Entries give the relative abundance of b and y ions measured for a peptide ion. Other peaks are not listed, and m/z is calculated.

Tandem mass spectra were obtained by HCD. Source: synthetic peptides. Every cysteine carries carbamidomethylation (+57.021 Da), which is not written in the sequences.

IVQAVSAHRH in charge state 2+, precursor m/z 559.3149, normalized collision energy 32
picco 156.0768 int. 64 [y1];
picco 213.1598 int. 40 [b2];
picco 312.1779 int. 16 [y2];
picco 341.2183 int. 40 [b3];
picco 389.2094 int. 13 [y7++];
picco 412.2554 int. 26 [b4];
picco 449.2368 int. 15 [y3];
picco 453.2386 int. 37 [y8++];
picco 502.7729 int. 28 [y9++];
picco 520.2739 int. 22 [y4];
picco 607.3059 int. 85 [y5];
picco 706.3743 int. 63 [y6];
picco 777.4114 int. 100 [y7];
picco 905.4700 int. 93 [y8];
picco 962.5530 int. 14 [b9]

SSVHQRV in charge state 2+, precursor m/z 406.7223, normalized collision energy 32
picco 175.0713 int. 15 [b2];
picco 270.1561 int. 82 [y4++];
picco 274.1874 int. 8 [y2];
picco 319.6903 int. 13 [y5++];
picco 348.1828 int. 7 [b6++];
picco 363.2063 int. 9 [y6++];
picco 402.2459 int. 48 [y3];
picco 411.1987 int. 4 [b4];
picco 539.3049 int. 100 [y4];
picco 638.3733 int. 24 [y5];
picco 725.4053 int. 5 [y6]

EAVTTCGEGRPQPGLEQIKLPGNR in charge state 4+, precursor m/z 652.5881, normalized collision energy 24
picco 201.0870 int. 21 [b2];
picco 300.1554 int. 9 [b3];
picco 401.2031 int. 4 [b4];
picco 443.2361 int. 6 [y4];
picco 516.2949 int. 2 [y14+++];
picco 556.3202 int. 4 [y5];
picco 568.3286 int. 1 [y15+++];
picco 587.3357 int. 15 [y16+++];
picco 630.3499 int. 5 [y17+++];
picco 649.3571 int. 49 [y18+++];
picco 661.3830 int. 7 [y12++];
picco 684.4152 int. 2 [y6];
picco 702.7006 int. 83 [y19+++];
picco 736.3832 int. 78 [y20+++];
picco 770.0657 int. 100 [y21+++];
picco 773.9387 int. 7 [y14++];
picco 803.0886 int. 25 [y22+++]

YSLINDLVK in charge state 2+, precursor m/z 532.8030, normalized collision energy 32
picco 147.1128 int. 19 [y1];
picco 246.1812 int. 17 [y2];
picco 251.1026 int. 69 [b2];
picco 351.2133 int. 1 [y6++];
picco 359.2653 int. 17 [y3];
picco 364.1867 int. 7 [b3];
picco 407.7553 int. 6 [y7++];
picco 474.2922 int. 13 [y4];
picco 588.3351 int. 81 [y5];
picco 701.4192 int. 99 [y6];
picco 706.3406 int. 2 [b6];
picco 814.5033 int. 100 [y7];
picco 901.5353 int. 96 [y8]

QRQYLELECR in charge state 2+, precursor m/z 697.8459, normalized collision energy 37
picco 175.1190 int. 48 [y1];
picco 285.1670 int. 28 [b2];
picco 335.1496 int. 100 [y2];
picco 409.7114 int. 4 [b6++];
picco 413.2256 int. 7 [b3];
picco 464.1922 int. 15 [y3];
picco 576.2889 int. 13 [b4];
picco 577.2762 int. 50 [y4];
picco 633.8166 int. 9 [y9++];
picco 706.3188 int. 39 [y5];
picco 818.4155 int. 58 [b6];
picco 819.4029 int. 54 [y6];
picco 931.4996 int. 21 [b7];
picco 982.4662 int. 41 [y7];
picco 1060.5422 int. 40 [b8];
picco 1110.5248 int. 38 [y8]

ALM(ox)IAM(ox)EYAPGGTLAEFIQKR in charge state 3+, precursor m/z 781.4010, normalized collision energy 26
picco 175.1190 int. 4 [y1];
picco 185.1284 int. 11 [b2];
picco 303.2139 int. 2 [y2];
picco 332.1638 int. 84 [b3];
picco 346.2161 int. 2 [y5++];
picco 410.7374 int. 1 [y6++];
picco 431.2725 int. 5 [y3];
picco 445.2479 int. 21 [b4];
picco 446.2560 int. 7 [y7++];
picco 502.7980 int. 3 [y8++];
picco 516.2850 int. 21 [b5];
picco 544.3566 int. 3 [y4];
picco 553.3218 int. 2 [y9++];
picco 610.3433 int. 1 [y11++];
picco 658.8697 int. 79 [y12++];
picco 663.3204 int. 8 [b6];
picco 691.4250 int. 6 [y5];
picco 694.3882 int. 36 [y13++];
picco 775.9199 int. 39 [y14++];
picco 792.3630 int. 9 [b7];
picco 820.4676 int. 7 [y6];
picco 840.4412 int. 36 [y15++];
picco 891.5047 int. 10 [y7];
picco 913.9589 int. 76 [y16++];
picco 949.4775 int. 100 [y17++];
picco 955.4263 int. 5 [b8];
picco 1004.5887 int. 3 [y8];
picco 1006.0195 int. 58 [y18++];
picco 1026.4635 int. 8 [b9];
picco 1079.5372 int. 13 [y19++];
picco 1105.6365 int. 1 [y9];
picco 1162.6578 int. 1 [y10];
picco 1219.6793 int. 2 [y11];
picco 1316.7321 int. 28 [y12];
picco 1387.7692 int. 4 [y13];
picco 1550.8325 int. 1 [y14]